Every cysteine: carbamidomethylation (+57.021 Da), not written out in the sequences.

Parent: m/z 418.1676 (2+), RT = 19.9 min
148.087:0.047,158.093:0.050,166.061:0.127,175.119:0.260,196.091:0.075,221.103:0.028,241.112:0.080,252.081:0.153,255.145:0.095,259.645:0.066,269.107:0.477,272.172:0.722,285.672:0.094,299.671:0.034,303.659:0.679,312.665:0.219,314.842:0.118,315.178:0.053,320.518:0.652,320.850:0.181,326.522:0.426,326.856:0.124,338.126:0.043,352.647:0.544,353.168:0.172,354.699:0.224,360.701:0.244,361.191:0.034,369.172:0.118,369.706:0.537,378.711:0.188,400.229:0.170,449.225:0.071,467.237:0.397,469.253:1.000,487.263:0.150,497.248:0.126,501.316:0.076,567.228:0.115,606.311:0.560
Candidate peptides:
1. MHS(+79.97)PAGR	99%
Formula: C30H51N12O12PS
Calculated mass: 834.3208 Da
Precursor error: -0.2 ppm
Share of listed intensity explained: 42%
Backbone bonds with an ion: 4 of 6
Protein: Regulator of G-protein signaling 19 (RGS19, P49795)
Residues: 95-101
Organism: Homo sapiens
Observed mass: 834.321 Da
Termini: one end was not made by the enzyme
Order taken from the database: P4-G6
Peak assignments:
y1	175.119
y4	400.229
y5	567.228
y6²⁺	352.647
b2	269.107
y1-NH3	158.093
y5-H3PO4	469.253
y6-H3PO4	606.311
y6-H3PO4²⁺	303.659
b3-H3PO4	338.126
a2	241.112

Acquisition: Taxon: Homo sapiens. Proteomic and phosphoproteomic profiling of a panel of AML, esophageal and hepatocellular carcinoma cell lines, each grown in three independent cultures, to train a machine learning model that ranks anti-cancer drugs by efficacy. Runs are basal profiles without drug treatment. Recorded for this sample: material: cancer cell line. Protease: trypsin. Measurements were performed with Q Exactive Plus as the instrument.